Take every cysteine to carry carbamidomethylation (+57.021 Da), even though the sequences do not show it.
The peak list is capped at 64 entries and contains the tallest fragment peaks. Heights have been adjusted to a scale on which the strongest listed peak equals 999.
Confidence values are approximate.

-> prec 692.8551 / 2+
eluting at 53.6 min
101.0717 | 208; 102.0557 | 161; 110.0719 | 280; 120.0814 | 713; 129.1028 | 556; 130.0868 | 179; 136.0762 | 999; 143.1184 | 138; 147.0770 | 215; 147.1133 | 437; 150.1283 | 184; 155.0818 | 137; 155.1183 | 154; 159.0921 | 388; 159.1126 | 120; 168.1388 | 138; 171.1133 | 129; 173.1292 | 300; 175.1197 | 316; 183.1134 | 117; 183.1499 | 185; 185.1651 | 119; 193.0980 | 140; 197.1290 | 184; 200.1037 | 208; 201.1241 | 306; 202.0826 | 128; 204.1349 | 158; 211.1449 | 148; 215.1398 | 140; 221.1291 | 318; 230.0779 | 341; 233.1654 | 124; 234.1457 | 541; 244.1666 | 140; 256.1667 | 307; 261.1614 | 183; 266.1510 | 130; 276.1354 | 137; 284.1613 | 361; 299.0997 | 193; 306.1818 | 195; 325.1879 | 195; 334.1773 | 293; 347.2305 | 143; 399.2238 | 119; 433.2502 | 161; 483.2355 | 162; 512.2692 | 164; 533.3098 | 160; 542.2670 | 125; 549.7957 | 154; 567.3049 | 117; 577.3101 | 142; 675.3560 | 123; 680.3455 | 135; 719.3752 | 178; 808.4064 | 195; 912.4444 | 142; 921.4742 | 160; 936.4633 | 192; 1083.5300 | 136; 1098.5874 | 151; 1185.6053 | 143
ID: LSTFQQM(+15.99)WISK (0.99)
PTMs: oxidation on M7
Monoisotopic mass: 1383.6857 Da
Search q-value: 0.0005
Peptide ends: one end was not made by the enzyme
What each peak is:
- 147.1133: y1+
- 234.1457: y2+
- 347.2305: y3+
- 533.3098: y4+
- 680.3455: y5+
- 808.4064: y6+
- 936.4633: y7+
- 1083.5300: y8+
- 542.2670: y8++
- 201.1241: b2+
- 129.1028: y1-H2O+
- 130.0868: y1-NH3+
- 183.1134: b2-H2O+
- 284.1613: b3-H2O+
- 173.1292: a2+
- 101.0717: immonium Q
- 120.0814: immonium F
- 159.0921: immonium W

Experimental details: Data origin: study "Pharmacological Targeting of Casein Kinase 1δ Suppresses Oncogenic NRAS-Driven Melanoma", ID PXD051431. The sample was taken from Homo sapiens. The study asks how oncogenic NRAS Q61 mutants are stabilised in melanoma and identifies CK1δ and the deubiquitinase USP46 as regulators. Tandem affinity purification coupled to mass spectrometry was used to find interactors of FLAG-S-tagged NRAS Q61R and USP46, compared with an empty vector control, in melanoma cells. Protein cleavage by trypsin. Spectra from Q Exactive, fragmentation method HCD.